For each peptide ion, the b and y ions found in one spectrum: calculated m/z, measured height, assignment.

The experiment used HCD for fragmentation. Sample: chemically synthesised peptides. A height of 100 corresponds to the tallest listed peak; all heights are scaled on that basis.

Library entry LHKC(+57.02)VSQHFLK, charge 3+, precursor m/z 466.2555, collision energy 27
m/z 1018.514, rel 18, label y8
m/z 858.483, rel 7, label y7
m/z 759.415, rel 25, label y6
m/z 672.383, rel 8, label y5
m/z 642.338, rel 55, label y10^2
m/z 638.344, rel 3, label b5
m/z 625.827, rel 33, label b10^2
m/z 573.808, rel 100, label y9^2
m/z 569.285, rel 58, label b9^2
m/z 544.324, rel 22, label y4
m/z 539.276, rel 3, label b4
m/z 509.761, rel 16, label y8^2
m/z 495.751, rel 19, label b8^2
m/z 407.265, rel 12, label y3
m/z 380.211, rel 7, label y6^2
m/z 319.676, rel 3, label b5^2
m/z 272.666, rel 5, label y4^2
m/z 260.197, rel 15, label y2
m/z 251.150, rel 68, label b2
m/z 147.113, rel 38, label y1

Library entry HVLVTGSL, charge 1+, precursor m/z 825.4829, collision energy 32
m/z 694.388, rel 9, label b7
m/z 607.356, rel 7, label b6
m/z 589.356, rel 9, label y6
m/z 550.335, rel 14, label b5
m/z 476.271, rel 3, label y5
m/z 449.287, rel 54, label b4
m/z 377.203, rel 13, label y4
m/z 350.219, rel 74, label b3
m/z 237.135, rel 100, label b2
m/z 219.134, rel 5, label y2

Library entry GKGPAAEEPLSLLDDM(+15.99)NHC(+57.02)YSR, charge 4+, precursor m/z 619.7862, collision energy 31
m/z 1326.520, rel 3, label y10
m/z 1213.436, rel 12, label y9
m/z 1098.409, rel 5, label y8
m/z 1037.526, rel 6, label b11
m/z 983.382, rel 4, label y7
m/z 950.494, rel 8, label b10
m/z 868.890, rel 17, label y14^2
m/z 837.410, rel 15, label b9
m/z 836.347, rel 9, label y6
m/z 820.364, rel 18, label y13^2
m/z 763.822, rel 100, label y12^2
m/z 740.357, rel 54, label b8
m/z 722.304, rel 20, label y5
m/z 720.306, rel 30, label y11^2
m/z 689.303, rel 4, label y17^3
m/z 663.764, rel 83, label y10^2
m/z 611.315, rel 29, label b7
m/z 607.222, rel 52, label y9^2
m/z 585.245, rel 23, label y4
m/z 579.596, rel 14, label y14^3
m/z 575.809, rel 2, label b12^2
m/z 549.708, rel 21, label y8^2
m/z 519.267, rel 2, label b11^2
m/z 492.195, rel 10, label y7^2
m/z 482.272, rel 19, label b6
m/z 475.751, rel 3, label b10^2
m/z 442.845, rel 2, label y10^3
m/z 425.214, rel 14, label y3
m/z 419.209, rel 12, label b9^2
m/z 418.677, rel 2, label y6^2
m/z 411.235, rel 9, label b5
m/z 370.682, rel 4, label b8^2
m/z 340.198, rel 2, label b4
m/z 262.151, rel 10, label y2
m/z 186.124, rel 14, label b2
m/z 175.119, rel 9, label y1

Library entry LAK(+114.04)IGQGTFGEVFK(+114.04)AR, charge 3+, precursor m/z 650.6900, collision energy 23
m/z 1315.700, rel 3, label b12
m/z 1225.632, rel 3, label y10
m/z 1216.632, rel 13, label b11
m/z 1087.589, rel 3, label b10
m/z 1067.563, rel 23, label y8
m/z 1030.568, rel 9, label b9
m/z 920.495, rel 61, label y7
m/z 918.989, rel 12, label y15^2
m/z 888.476, rel 3, label b15^2
m/z 883.471, rel 52, label y14^2
m/z 863.473, rel 24, label y6
m/z 852.957, rel 10, label b14^2
m/z 782.452, rel 7, label b7
m/z 762.402, rel 51, label y13^2
m/z 734.431, rel 45, label y5
m/z 731.888, rel 3, label b13^2
m/z 725.430, rel 13, label b6
m/z 705.860, rel 41, label y12^2
m/z 677.349, rel 4, label y11^2
m/z 658.354, rel 23, label b12^2
m/z 635.362, rel 100, label y4
m/z 613.320, rel 22, label y10^2
m/z 608.820, rel 27, label b11^2
m/z 597.372, rel 3, label b5
m/z 584.809, rel 5, label y9^2
m/z 544.298, rel 7, label b10^2
m/z 540.350, rel 28, label b4
m/z 534.285, rel 26, label y8^2
m/z 515.788, rel 3, label b9^2
m/z 488.294, rel 30, label y3
m/z 460.751, rel 15, label y7^2
m/z 442.253, rel 8, label b8^2
m/z 432.240, rel 7, label y6^2
m/z 427.266, rel 38, label b3
m/z 367.719, rel 17, label y5^2
m/z 363.219, rel 4, label b6^2
m/z 318.185, rel 10, label y4^2
m/z 246.156, rel 19, label y2
m/z 185.128, rel 13, label b2
m/z 175.119, rel 8, label y1

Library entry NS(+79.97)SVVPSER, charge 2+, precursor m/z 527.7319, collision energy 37
m/z 773.415, rel 11, label y7
m/z 686.383, rel 18, label y6
m/z 587.315, rel 50, label y5
m/z 488.246, rel 100, label y4
m/z 468.149, rel 2, label b4
m/z 391.194, rel 3, label y3
m/z 369.081, rel 1, label b3
m/z 304.162, rel 2, label y2
m/z 282.049, rel 5, label b2
m/z 244.627, rel 4, label y4^2
m/z 175.119, rel 13, label y1

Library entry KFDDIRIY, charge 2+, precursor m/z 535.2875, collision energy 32
m/z 941.473, rel 100, label y7
m/z 794.404, rel 54, label y6
m/z 775.410, rel 1, label b6
m/z 679.377, rel 20, label y5
m/z 564.350, rel 72, label y4
m/z 506.225, rel 6, label b4
m/z 451.266, rel 5, label y3
m/z 444.751, rel 2, label b7^2
m/z 391.198, rel 4, label b3
m/z 388.208, rel 6, label b6^2
m/z 295.165, rel 2, label y2
m/z 276.171, rel 5, label b2
m/z 182.081, rel 2, label y1